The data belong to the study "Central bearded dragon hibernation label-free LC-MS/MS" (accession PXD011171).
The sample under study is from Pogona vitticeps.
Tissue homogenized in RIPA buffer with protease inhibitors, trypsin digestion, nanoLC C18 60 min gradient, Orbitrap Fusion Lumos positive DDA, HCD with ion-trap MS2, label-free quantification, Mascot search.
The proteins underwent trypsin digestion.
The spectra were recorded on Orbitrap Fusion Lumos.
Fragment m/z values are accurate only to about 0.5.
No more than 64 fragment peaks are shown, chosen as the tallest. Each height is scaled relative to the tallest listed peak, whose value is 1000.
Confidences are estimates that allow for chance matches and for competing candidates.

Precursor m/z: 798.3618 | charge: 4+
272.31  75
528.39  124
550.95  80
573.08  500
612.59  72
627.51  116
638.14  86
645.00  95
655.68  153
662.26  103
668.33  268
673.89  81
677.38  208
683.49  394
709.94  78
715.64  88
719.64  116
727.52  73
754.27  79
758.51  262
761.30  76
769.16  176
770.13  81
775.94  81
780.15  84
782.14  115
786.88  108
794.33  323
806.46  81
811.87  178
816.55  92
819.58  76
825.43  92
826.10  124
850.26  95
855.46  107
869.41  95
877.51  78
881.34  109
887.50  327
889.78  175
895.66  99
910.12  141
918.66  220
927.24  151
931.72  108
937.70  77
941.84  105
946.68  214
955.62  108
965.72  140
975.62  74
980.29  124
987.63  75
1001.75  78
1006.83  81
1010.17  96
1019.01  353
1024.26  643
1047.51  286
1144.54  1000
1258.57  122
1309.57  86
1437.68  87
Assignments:
y2 +PR: 272.31
y4 +QQ: 528.39
y5 +V: 627.51
y6 +M: 758.51
y7 +E: 887.50
y8 +C[Carbamidomethyl]: 1047.51
y9 +P: 1144.54
y9^2: 573.08
y10 +N: 1258.57
y15^2: 877.51
y16^2 +K: 941.84
b7: 850.26
b11: 1309.57
b11^2: 655.68
b12 +K: 1437.68
b12^2: 719.64
b14^2 +PD: 825.43
b14^3: 550.95
b15^2 +E: 889.78
b16^2 +G: 918.66
b18^2 +PN: 1024.26
b19^3 +P: 715.64
b21^3 +C[Carbamidomethyl]E: 811.87
b14-H2O^2: 816.55
p-H2O^4: 794.33
Assignment: HC[Carbamidomethyl]DARPLMQAEKPDEGPNPC[Carbamidomethyl]EMVQQPR
Estimated confidence: near certain
Calculated mass: 3189.4212 Da
Precursor mass error: -1.0 ppm
Share of listed intensity explained: 53%
Cleavages seen: 14 of 26
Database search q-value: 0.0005
From protein: Voltage-dependent calcium channel subunit alpha-2/delta-1 isoform X1 (CACNA2D1, A0ABM5GGN8)
Observed mass: 3189.418 Da
Stretches of unproven order: H1-L7, M8-E11, P13-D14, P26-R27